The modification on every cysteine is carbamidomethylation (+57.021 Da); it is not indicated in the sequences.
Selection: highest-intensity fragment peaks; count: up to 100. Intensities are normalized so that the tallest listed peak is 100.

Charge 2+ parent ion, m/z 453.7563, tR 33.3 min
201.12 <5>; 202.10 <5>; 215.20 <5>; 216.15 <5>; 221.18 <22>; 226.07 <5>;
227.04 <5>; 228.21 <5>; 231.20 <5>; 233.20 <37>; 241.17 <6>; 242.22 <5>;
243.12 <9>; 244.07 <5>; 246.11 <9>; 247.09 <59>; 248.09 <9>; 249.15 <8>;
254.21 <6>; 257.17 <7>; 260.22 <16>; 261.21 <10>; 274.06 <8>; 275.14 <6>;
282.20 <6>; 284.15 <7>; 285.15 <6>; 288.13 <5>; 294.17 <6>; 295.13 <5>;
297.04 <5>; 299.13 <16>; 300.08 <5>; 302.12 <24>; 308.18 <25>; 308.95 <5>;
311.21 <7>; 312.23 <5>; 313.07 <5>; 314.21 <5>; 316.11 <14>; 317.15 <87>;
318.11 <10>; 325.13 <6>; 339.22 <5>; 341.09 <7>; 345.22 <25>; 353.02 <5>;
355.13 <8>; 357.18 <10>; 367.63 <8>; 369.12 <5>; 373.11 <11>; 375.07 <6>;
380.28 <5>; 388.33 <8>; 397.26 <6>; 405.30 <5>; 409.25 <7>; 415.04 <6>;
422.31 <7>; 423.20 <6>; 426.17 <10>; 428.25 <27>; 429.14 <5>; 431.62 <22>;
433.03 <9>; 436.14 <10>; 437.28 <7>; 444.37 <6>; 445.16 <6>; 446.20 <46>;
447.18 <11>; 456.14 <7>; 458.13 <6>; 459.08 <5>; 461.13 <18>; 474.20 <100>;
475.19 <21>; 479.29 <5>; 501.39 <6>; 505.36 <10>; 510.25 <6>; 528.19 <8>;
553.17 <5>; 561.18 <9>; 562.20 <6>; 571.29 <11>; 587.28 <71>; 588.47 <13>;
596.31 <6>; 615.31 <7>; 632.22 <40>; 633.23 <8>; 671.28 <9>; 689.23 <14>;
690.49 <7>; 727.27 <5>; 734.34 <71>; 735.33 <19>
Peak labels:
- y2, 274.06
- y3, 345.22
- y4, 474.20
- y5, 587.28
- y6, 734.34
- y6^2, 367.63
- b4, 433.03
- b3-H2O, 302.12
- y4 isotope, 475.19
- y5 isotope, 588.47
- y6 isotope, 735.33
Peptide candidates:
  ATFIEAVR | 99%
Explained intensity: 28% | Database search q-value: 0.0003 | Organism: Bacillus subtilis | Neutral mass: 905.498 Da | Order not shown by the fragments: A1-T2, V7-R8

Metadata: The sample comes from Bacillus subtilis subsp. subtilis NCIB 3610 = ATCC 6051 = DSM 10. Sample conditions: strain: NCIB 3610; material: pellicle biofilm cells; time: 28 h. Enzymatic digestion was performed using trypsin. Frag. method: HCD. Fragment tolerance: 0.5 m/z.